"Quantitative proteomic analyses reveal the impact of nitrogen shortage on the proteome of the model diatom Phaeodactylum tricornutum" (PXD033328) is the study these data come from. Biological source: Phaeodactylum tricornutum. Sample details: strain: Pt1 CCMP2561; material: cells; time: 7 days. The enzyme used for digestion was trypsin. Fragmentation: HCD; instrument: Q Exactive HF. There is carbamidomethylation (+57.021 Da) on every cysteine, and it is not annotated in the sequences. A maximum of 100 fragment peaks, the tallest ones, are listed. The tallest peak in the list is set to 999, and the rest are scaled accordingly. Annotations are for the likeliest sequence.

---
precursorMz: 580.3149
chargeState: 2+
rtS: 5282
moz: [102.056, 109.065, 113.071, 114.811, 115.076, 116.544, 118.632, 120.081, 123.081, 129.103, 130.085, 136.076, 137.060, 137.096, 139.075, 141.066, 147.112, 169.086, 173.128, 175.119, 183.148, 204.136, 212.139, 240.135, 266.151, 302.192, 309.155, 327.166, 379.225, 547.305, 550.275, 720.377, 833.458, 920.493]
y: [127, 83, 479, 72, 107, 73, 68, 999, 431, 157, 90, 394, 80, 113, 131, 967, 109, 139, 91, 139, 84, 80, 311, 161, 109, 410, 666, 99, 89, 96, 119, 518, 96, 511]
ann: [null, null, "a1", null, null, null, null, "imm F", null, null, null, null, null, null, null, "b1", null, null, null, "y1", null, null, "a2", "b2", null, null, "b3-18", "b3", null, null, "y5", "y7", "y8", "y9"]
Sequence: (carb)-PVSLGINGFGR
Match confidence: fair, 80%
Runners-up: none
Observed mass: 1158.615 Da